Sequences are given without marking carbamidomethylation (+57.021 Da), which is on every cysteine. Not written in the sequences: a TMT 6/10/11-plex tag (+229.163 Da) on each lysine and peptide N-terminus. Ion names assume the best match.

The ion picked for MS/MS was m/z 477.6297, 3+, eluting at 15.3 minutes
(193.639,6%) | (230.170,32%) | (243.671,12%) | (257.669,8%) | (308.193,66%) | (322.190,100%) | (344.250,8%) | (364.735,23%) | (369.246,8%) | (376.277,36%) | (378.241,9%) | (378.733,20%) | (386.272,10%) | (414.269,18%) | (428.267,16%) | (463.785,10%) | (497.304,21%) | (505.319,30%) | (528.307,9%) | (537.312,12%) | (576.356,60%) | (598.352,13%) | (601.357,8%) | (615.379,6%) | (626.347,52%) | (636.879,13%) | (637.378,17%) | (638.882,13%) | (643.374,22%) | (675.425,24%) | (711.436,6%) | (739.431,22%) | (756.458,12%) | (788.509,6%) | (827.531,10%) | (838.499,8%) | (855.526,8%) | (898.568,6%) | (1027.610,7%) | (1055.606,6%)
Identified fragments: 376.277 y1 +K | 505.319 y2 +E | 576.356 y3 +A | 675.425 y4 +V | 788.509 y5 +I | 386.272 b1 +R | 193.639 b1^2+ | 257.669 b2^2+ +Q | 643.374 b3 +E | 322.190 b3^2+ | 756.458 b4 +I | 378.733 b4^2+ | 855.526 b5 +V | 428.267 b5^2+ | 463.785 b6^2+ +A | 1055.606 b7 +E | 528.307 b7^2+ | 1027.610 y7-18 | 497.304 b2-17 | 626.347 b3-17 | 739.431 b4-17 | 838.499 b5-17 | 615.379 a3 | 827.531 a5 | 230.170 tag ion
First choice: RQEIVAEK - 99%
Molecular formula: C57[13C]8H113N15[15N]2O18
Theoretical neutral mass: 1429.8659 Da
Precursor mass error: +1.0 ppm
Intensity explained: 70%
Bond coverage: 7 of 7
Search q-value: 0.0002
Source protein: Coronin (Coro1c, A6J220)
Precursor neutral mass: 1429.867 Da
Order not fixed by the main ion series: none

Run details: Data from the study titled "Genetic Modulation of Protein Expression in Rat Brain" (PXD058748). Organism(s): Rattus norvegicus. Protease used: trypsin. The instrument in this experiment was Orbitrap Fusion; ions were fragmented by HCD.